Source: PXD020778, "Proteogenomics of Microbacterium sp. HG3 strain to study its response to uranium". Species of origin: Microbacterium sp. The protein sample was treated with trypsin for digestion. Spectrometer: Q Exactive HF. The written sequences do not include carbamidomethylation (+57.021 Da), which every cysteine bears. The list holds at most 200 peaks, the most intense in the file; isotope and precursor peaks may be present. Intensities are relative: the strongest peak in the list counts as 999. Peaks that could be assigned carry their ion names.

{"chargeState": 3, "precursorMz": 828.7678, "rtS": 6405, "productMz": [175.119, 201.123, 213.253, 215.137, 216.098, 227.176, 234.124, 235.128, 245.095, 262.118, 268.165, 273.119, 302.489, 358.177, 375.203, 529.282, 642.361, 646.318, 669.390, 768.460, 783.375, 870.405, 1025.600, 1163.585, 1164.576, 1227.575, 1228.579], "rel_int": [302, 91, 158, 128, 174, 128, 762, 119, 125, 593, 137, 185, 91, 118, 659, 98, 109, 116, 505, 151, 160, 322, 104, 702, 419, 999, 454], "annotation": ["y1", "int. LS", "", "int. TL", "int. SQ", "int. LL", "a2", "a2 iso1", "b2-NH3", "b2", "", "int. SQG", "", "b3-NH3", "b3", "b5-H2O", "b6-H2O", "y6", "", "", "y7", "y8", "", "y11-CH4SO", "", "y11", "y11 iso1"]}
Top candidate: NFLATLLLSQGVPM[Oxidation]ISHGDELGR
Confidence: high
Precursor mass error: -1.1 ppm
Order taken from the database: N1-F2, A4-V12, P13-I15, G18-G22